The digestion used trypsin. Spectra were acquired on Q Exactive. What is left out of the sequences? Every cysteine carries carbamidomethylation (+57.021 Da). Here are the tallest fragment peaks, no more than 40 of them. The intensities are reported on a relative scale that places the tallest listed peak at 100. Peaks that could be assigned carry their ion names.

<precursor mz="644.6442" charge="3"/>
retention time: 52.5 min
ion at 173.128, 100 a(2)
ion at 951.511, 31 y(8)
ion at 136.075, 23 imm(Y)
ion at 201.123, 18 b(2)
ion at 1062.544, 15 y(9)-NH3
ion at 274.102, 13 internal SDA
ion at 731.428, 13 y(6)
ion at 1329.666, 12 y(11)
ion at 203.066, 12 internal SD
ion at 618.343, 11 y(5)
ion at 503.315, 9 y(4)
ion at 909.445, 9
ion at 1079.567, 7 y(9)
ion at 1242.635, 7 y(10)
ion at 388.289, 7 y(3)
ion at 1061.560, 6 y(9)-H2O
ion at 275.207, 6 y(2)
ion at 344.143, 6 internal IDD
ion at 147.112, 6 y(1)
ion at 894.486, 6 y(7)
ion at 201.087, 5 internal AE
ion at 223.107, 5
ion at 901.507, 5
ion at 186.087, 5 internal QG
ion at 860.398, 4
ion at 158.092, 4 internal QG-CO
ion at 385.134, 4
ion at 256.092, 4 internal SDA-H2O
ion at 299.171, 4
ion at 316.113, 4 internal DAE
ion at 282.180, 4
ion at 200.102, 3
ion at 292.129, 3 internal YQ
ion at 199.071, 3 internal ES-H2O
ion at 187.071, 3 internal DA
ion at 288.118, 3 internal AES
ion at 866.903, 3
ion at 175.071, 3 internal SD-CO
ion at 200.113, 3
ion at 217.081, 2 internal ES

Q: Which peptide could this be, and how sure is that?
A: SLSDAESYQGYIDDLKK
Match confidence: 0.99

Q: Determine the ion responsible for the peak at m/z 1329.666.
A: The ion y(11) gives the peak at m/z 1329.666; it corresponds to the last 11 residues (SYQGYIDDLKK), charge 1+.

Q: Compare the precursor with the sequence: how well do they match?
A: Calculation gives m/z 644.6459, hence an error of -2.7 ppm.